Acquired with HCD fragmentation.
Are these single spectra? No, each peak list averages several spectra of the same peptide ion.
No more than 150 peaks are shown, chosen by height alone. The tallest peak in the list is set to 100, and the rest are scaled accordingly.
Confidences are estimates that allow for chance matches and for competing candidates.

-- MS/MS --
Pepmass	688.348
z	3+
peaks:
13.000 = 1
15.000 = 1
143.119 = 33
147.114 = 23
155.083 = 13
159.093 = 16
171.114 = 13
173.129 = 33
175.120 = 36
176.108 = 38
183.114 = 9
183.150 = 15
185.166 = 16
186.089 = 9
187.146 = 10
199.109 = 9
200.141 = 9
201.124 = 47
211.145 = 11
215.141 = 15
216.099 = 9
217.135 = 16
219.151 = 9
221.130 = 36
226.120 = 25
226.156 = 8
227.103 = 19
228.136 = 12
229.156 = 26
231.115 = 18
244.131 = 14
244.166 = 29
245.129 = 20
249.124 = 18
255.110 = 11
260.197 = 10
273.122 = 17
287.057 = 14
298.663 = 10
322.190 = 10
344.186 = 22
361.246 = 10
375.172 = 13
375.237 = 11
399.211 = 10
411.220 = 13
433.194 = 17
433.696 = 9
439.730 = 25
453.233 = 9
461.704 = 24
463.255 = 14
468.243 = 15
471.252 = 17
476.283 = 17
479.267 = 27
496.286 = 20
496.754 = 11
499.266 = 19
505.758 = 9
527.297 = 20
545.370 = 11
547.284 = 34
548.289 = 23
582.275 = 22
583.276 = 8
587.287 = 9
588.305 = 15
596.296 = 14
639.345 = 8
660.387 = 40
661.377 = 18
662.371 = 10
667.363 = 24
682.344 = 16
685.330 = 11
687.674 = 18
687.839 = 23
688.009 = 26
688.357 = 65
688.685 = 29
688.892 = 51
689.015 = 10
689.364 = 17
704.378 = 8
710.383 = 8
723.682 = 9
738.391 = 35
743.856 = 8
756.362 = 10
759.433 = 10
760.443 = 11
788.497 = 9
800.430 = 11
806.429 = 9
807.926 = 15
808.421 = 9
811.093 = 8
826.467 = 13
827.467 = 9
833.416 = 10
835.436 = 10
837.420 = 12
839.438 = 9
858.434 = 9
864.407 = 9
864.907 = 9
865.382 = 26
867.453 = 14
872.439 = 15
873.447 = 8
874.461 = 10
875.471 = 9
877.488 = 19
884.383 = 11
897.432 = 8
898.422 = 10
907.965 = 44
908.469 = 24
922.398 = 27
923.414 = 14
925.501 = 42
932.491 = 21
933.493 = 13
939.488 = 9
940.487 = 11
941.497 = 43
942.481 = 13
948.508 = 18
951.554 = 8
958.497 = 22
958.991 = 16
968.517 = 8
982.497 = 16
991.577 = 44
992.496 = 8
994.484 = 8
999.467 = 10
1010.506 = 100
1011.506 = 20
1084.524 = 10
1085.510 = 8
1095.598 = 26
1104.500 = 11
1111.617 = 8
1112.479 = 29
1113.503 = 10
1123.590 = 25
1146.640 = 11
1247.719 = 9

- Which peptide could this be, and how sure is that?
  FTAEGVQEIDYKDIATLK, carrying a sodium ion in place of a proton (+21.982 Da) at an undetermined site
ID confidence: 99%

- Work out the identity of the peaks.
  p+++ (688.36); y16++ (907.97); y6 (660.39); a2 (221.13); b10 (1112.48); p+++ 13C (688.69); y16++ 13C (908.47); y1 (147.11); y17++ (958.50); b2-H2O (231.12); b2 (249.12); y8++ (476.28); y17++ 13C (958.99); p-H2O+++ (682.34); y15++ (872.44); y14++ (807.93); b8 (884.38); y5 (545.37); y6-NH3++ (322.19); p+++ 13C2 (689.02); y3 (361.25); y2 (260.20); b6-H2O (587.29); y7 (788.50); y14++ 13C (808.42); y8 (951.55)

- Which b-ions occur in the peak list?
  b2, b8 and b10.

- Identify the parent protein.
  Small ribosomal subunit protein bS18 (rpsR, P0A7T7), residues 13 to 30.